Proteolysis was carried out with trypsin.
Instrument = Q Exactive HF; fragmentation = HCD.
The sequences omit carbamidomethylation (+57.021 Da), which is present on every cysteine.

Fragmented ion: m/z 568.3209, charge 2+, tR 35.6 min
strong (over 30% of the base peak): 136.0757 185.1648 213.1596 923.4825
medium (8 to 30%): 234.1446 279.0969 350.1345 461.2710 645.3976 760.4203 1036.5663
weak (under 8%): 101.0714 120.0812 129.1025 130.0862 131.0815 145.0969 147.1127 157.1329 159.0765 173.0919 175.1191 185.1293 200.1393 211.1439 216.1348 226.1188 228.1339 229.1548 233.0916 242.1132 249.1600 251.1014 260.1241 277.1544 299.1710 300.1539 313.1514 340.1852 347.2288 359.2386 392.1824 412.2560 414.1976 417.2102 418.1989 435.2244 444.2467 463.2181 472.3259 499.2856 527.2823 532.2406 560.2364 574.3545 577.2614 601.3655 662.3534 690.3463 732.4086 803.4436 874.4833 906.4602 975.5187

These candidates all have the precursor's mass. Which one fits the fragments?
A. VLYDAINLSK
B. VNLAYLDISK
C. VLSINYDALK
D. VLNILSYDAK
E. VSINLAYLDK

A. Matched fragment ions of the b and y series: 10 for A, 4 for B, 4 for C, 4 for D and 2 for E.

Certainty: 99%
Peaks accounted for: 147.11 y1 | 234.14 y2 | 347.23 y3 | 461.27 y4 | 574.35 y5 | 645.40 y6 | 760.42 y7 | 923.48 y8 | 1036.57 y9 | 213.16 b2 | 129.10 y1-H2O | 130.09 y1-NH3 | 216.13 y2-H2O | 444.25 y4-NH3 | 906.46 y8-NH3 | 185.16 a2 | 157.13 int. AI-CO | 185.13 int. AI | 200.14 int. IN-CO | 228.13 int. IN | 249.16 int. LY-CO | 251.10 int. YD-CO | 277.15 int. LY | 279.10 int. YD | 299.17 int. AIN | 300.15 int. DAI | 350.13 int. YDA | 392.18 int. LYD | 412.26 int. AINL | 414.20 int. DAIN | 463.22 int. LYDA | 136.08 Y immonium